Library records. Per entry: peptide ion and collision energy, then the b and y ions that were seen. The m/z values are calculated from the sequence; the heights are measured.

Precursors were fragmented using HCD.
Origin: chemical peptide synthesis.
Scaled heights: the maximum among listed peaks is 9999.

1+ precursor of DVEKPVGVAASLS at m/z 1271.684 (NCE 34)
1) 215.10 : 3200 "b(2)"
2) 219.13 : 200 "y(2)"
3) 344.15 : 2900 "b(3)"
4) 377.20 : 200 "y(4)"
5) 448.24 : 300 "y(5)"
6) 472.24 : 2199 "b(4)"
7) 547.31 : 200 "y(6)"
8) 569.29 : 3000 "b(5)"
9) 604.33 : 400 "y(7)"
10) 668.36 : 4599 "b(6)"
11) 725.38 : 1500 "b(7)"
12) 800.45 : 9999 "y(9)"
13) 824.45 : 3798 "b(8)"
14) 895.49 : 2600 "b(9)"
15) 928.55 : 3100 "y(10)"
16) 966.53 : 2199 "b(10)"
17) 1053.56 : 1600 "b(11)"
18) 1057.59 : 800 "y(11)"
19) 1156.66 : 400 "y(12)"
20) 1166.64 : 1600 "b(12)"

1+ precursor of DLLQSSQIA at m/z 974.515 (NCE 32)
1) 229.12 : 9999 "b(2)"
2) 342.20 : 7001 "b(3)"
3) 470.26 : 4799 "b(4)"
4) 557.29 : 3200 "b(5)"
5) 644.33 : 1300 "b(6)"
6) 772.38 : 900 "b(7)"

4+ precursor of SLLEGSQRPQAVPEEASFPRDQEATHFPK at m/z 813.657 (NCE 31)
1) 147.11 : 1739 "y(1)"
2) 201.12 : 9711 "b(2)"
3) 244.17 : 9999 "y(2)"
4) 314.21 : 2610 "b(3)"
5) 391.23 : 2898 "y(3)"
6) 443.25 : 870 "b(4)"
7) 528.29 : 580 "y(4)"
8) 584.31 : 580 "b(11)^2"
9) 587.30 : 580 "b(6)"
10) 662.65 : 2174 "y(17)^3"
11) 663.33 : 1594 "y(11)^2"
12) 736.87 : 435 "y(12)^2"
13) 780.38 : 724 "y(13)^2"
14) 794.39 : 435 "y(21)^3"
15) 815.90 : 1160 "y(14)^2"
16) 846.42 : 724 "y(22)^3"
17) 851.42 : 435 "b(23)^3"
18) 871.46 : 580 "b(8)"
19) 880.42 : 2174 "y(15)^2"
20) 889.11 : 724 "y(23)^3"
21) 890.45 : 580 "b(17)^2"
22) 918.12 : 724 "y(24)^3"
23) 937.13 : 7099 "y(25)^3"
24) 944.94 : 1160 "y(16)^2"
25) 954.47 : 1014 "b(26)^3"
26) 957.48 : 1160 "y(8)"
27) 980.14 : 7826 "y(26)^3"
28) 993.47 : 7968 "y(17)^2"
29) 1017.84 : 5795 "y(27)^3"
30) 1055.53 : 580 "y(28)^3"
31) 1078.52 : 724 "y(19)^2"
32) 1142.55 : 724 "y(20)^2"
33) 1167.61 : 435 "b(11)"
34) 1266.68 : 1739 "b(12)"
35) 1405.19 : 1594 "y(25)^2"

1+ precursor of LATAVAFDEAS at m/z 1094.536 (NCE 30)
1) 185.13 : 2739 "b(2)"
2) 286.18 : 5478 "b(3)"
3) 306.13 : 822 "y(3)"
4) 357.21 : 9999 "b(4)"
5) 456.28 : 9315 "b(5)"
6) 527.32 : 6025 "b(6)"
7) 639.26 : 822 "y(6)"
8) 674.39 : 1369 "b(7)"
9) 789.41 : 1644 "b(8)"
10) 918.46 : 1096 "b(9)"

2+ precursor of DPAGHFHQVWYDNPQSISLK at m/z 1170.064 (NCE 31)
1) 147.11 : 2099 "y(1)"
2) 260.20 : 1700 "y(2)"
3) 284.12 : 700 "b(3)"
4) 347.23 : 8598 "y(3)"
5) 460.31 : 3000 "y(4)"
6) 478.20 : 3999 "b(5)"
7) 547.34 : 5400 "y(5)"
8) 588.27 : 1000 "b(10)^2"
9) 625.27 : 5698 "b(6)"
10) 669.80 : 1000 "b(11)^2"
11) 675.40 : 1000 "y(6)"
12) 727.32 : 3200 "b(12)^2"
13) 762.33 : 4699 "b(7)"
14) 772.46 : 7499 "y(7)"
15) 784.34 : 3601 "b(13)^2"
16) 832.87 : 1100 "b(14)^2"
17) 886.50 : 6298 "y(8)"
18) 890.39 : 6000 "b(8)"
19) 896.89 : 1500 "b(15)^2"
20) 940.41 : 1300 "b(16)^2"
21) 989.46 : 6899 "b(9)"
22) 999.99 : 800 "y(16)^2"
23) 1001.53 : 1600 "y(9)"
24) 1028.51 : 900 "y(17)^2"
25) 1040.47 : 900 "b(18)^2"
26) 1112.55 : 9999 "y(19)^2"
27) 1164.59 : 3601 "y(10)"
28) 1175.54 : 4299 "b(10)"
29) 1338.60 : 3300 "b(11)"
30) 1350.67 : 4799 "y(11)"
31) 1449.74 : 2900 "y(12)"
32) 1453.63 : 3899 "b(12)"
33) 1567.67 : 3999 "b(13)"
34) 1577.80 : 1999 "y(13)"
35) 1714.85 : 2400 "y(14)"
36) 1861.92 : 1000 "y(15)"

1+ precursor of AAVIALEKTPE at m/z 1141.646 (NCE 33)
1) 143.08 : 500 "b(2)"
2) 242.15 : 6098 "b(3)"
3) 245.11 : 3100 "y(2)"
4) 346.16 : 900 "y(3)"
5) 355.23 : 5497 "b(4)"
6) 426.27 : 9999 "b(5)"
7) 474.26 : 900 "y(4)"
8) 539.36 : 2800 "b(6)"
9) 603.30 : 300 "y(5)"
10) 668.40 : 1200 "b(7)"
11) 796.49 : 200 "b(8)"
12) 897.54 : 4699 "b(9)"

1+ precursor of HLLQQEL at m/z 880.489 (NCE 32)
1) 132.10 : 600 "y(1)"
2) 251.15 : 9999 "b(2)"
3) 261.14 : 300 "y(2)"
4) 364.23 : 3601 "b(3)"
5) 389.20 : 1200 "y(3)"
6) 492.29 : 3501 "b(4)"
7) 517.26 : 600 "y(4)"
8) 620.35 : 2500 "b(5)"
9) 630.35 : 800 "y(5)"
10) 749.39 : 2700 "b(6)"

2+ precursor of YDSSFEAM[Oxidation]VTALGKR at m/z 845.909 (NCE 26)
1) 175.12 : 2258 "y(1)"
2) 279.10 : 2903 "b(2)"
3) 360.24 : 4194 "y(3)"
4) 366.13 : 1612 "b(3)"
5) 453.16 : 645 "b(4)"
6) 473.32 : 2580 "y(4)"
7) 544.36 : 2580 "y(5)"
8) 546.30 : 645 "y(10)^2"
9) 600.23 : 323 "b(5)"
10) 619.83 : 2258 "y(11)^2"
11) 645.40 : 5483 "y(6)"
12) 663.35 : 2580 "y(12)^2"
13) 706.86 : 9999 "y(13)^2"
14) 729.27 : 1290 "b(6)"
15) 744.47 : 3547 "y(7)"
16) 764.38 : 1612 "y(14)^2"
17) 800.31 : 323 "b(7)"
18) 891.51 : 4516 "y(8)"
19) 947.35 : 645 "b(8)"
20) 962.55 : 7416 "y(9)"
21) 1091.59 : 6127 "y(10)"
22) 1238.66 : 1612 "y(11)"
23) 1325.69 : 323 "y(12)"
24) 1412.72 : 645 "y(13)"

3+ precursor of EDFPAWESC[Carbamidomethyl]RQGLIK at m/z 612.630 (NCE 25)
1) 147.11 : 300 "y(1)"
2) 245.08 : 1400 "b(2)"
3) 260.20 : 100 "y(2)"
4) 392.15 : 200 "b(3)"
5) 481.27 : 500 "y(8)^2"
6) 545.79 : 1500 "y(9)^2"
7) 638.83 : 2800 "y(10)^2"
8) 674.35 : 3100 "y(11)^2"
9) 722.87 : 9999 "y(12)^2"
10) 796.41 : 1600 "y(13)^2"
11) 853.92 : 400 "y(14)^2"
12) 961.52 : 100 "y(8)"

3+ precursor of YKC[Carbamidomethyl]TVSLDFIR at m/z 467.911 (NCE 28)
1) 175.12 : 900 "y(1)"
2) 218.14 : 200 "y(3)^2"
3) 275.65 : 200 "y(4)^2"
4) 277.13 : 200 "b(4)^2"
5) 288.20 : 1100 "y(2)"
6) 292.17 : 400 "b(2)"
7) 326.66 : 100 "b(5)^2"
8) 332.19 : 300 "y(5)^2"
9) 370.18 : 300 "b(6)^2"
10) 375.71 : 100 "y(6)^2"
11) 435.27 : 4199 "y(3)"
12) 452.20 : 300 "b(3)"
13) 484.23 : 100 "b(8)^2"
14) 550.30 : 9999 "y(4)"
15) 553.24 : 1300 "b(4)"
16) 619.83 : 400 "y(10)^2"
17) 652.31 : 800 "b(5)"
18) 663.38 : 3100 "y(5)"
19) 739.34 : 1200 "b(6)"
20) 750.41 : 7099 "y(6)"
21) 849.48 : 200 "y(7)"
22) 967.46 : 200 "b(8)"

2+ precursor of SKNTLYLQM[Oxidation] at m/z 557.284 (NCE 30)
1) 166.05 : 9999 "y(1)"
2) 216.13 : 1800 "b(2)"
3) 294.11 : 6801 "y(2)"
4) 330.18 : 800 "b(3)"
5) 407.20 : 3999 "y(3)"
6) 431.22 : 1200 "b(4)"
7) 544.31 : 3601 "b(5)"
8) 570.26 : 3200 "y(4)"
9) 683.34 : 900 "y(5)"
10) 707.37 : 3100 "b(6)"
11) 820.46 : 2600 "b(7)"
12) 948.51 : 1700 "b(8)"

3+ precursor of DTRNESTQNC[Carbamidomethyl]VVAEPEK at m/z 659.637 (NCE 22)
1) 147.11 : 303 "y(1)"
2) 336.68 : 303 "y(6)^2"
3) 373.21 : 3332 "y(3)"
4) 466.23 : 909 "y(8)^2"
5) 466.71 : 909 "b(8)^2"
6) 502.25 : 1515 "y(4)"
7) 523.25 : 1515 "y(9)^2"
8) 523.73 : 2424 "b(9)^2"
9) 573.29 : 4848 "y(5)"
10) 587.28 : 606 "y(10)^2"
11) 603.74 : 5454 "b(10)^2"
12) 616.27 : 909 "b(5)"
13) 637.81 : 303 "y(11)^2"
14) 653.28 : 2121 "b(11)^2"
15) 672.36 : 9999 "y(6)"
16) 702.81 : 1212 "b(12)^2"
17) 703.30 : 1817 "b(6)"
18) 738.33 : 606 "b(13)^2"
19) 771.42 : 4243 "y(7)"
20) 802.86 : 606 "y(14)^2"
21) 804.35 : 1212 "b(7)"
22) 931.46 : 1515 "y(8)"
23) 932.41 : 2121 "b(8)"
24) 1045.50 : 1817 "y(9)"
25) 1206.48 : 606 "b(10)"

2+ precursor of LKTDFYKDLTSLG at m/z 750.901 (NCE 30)
1) 189.12 : 3999 "y(2)"
2) 242.19 : 9999 "b(2)"
3) 276.16 : 1600 "y(3)"
4) 343.23 : 1999 "b(3)"
5) 377.20 : 800 "y(4)"
6) 458.26 : 3100 "b(4)"
7) 506.26 : 400 "b(8)^2"
8) 562.80 : 1000 "b(9)^2"
9) 579.79 : 200 "y(10)^2"
10) 605.33 : 1999 "b(5)"
11) 613.33 : 1300 "b(10)^2"
12) 630.31 : 400 "y(11)^2"
13) 656.84 : 4099 "b(11)^2"
14) 694.36 : 3200 "y(12)^2"
15) 713.38 : 2800 "b(12)^2"
16) 733.41 : 2800 "y(7)"
17) 768.39 : 2600 "b(6)"
18) 896.49 : 2900 "b(7)"
19) 1011.51 : 1200 "b(8)"
20) 1043.54 : 1500 "y(9)"
21) 1124.60 : 1899 "b(9)"
22) 1158.57 : 1500 "y(10)"
23) 1225.65 : 1899 "b(10)"
24) 1259.62 : 4799 "y(11)"
25) 1312.68 : 1999 "b(11)"
26) 1387.71 : 200 "y(12)"